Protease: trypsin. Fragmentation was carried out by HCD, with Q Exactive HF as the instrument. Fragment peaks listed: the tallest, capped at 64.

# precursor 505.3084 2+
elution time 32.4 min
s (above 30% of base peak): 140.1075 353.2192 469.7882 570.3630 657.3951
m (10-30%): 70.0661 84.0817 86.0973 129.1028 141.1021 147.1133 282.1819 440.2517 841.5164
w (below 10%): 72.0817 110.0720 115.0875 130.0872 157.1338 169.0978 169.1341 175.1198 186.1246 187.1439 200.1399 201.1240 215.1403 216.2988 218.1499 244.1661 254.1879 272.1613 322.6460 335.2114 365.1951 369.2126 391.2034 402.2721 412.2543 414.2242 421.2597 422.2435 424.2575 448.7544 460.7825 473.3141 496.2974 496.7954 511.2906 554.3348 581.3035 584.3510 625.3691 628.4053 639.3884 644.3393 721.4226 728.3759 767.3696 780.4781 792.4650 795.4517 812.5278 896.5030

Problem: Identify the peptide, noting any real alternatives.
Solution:
1. APK(+56.03)SPAK(+56.03)AK, 0.90

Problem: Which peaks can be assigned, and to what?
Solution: y1 at 147.1133 | y2 at 218.1499 | y3 at 402.2721 | y4 at 473.3141 | y5 at 570.3630 | y6 at 657.3951 | y7 at 841.5164 | y7++ at 421.2597 | y8++ at 469.7882 | b2 at 169.0978 | b3 at 353.2192 | b4 at 440.2517 | b7 at 792.4650 | y1-H2O at 129.1028 | y1-NH3 at 130.0872 | y2-H2O at 200.1399 | y2-NH3 at 201.1240 | y6-H2O at 639.3884 | y7-H2O++ at 412.2543 | y8-H2O++ at 460.7825 | b3-H2O at 335.2114 | b4-H2O at 422.2435 | a2 at 141.1021 | parent-H2O++ at 496.2974 | parent-NH3++ at 496.7954 | int(K(+56.03)S-CO) at 244.1661 | int(PK(+56.03)-CO) at 254.1879 | int(K(+56.03)S) at 272.1613 | int(PK(+56.03)) at 282.1819 | int(PK(+56.03)S) at 369.2126 | int(PAK(+56.03)A) at 424.2575 | int(PK(+56.03)SPAK(+56.03)) at 721.4226 | imm P at 70.0661 | imm K-NH3 at 84.0817

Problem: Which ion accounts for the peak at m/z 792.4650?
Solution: Peak at m/z 792.4650, assigned b7: the first 7 residues (APKSPAK), charge 1+.

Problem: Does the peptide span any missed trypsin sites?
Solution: No missed sites.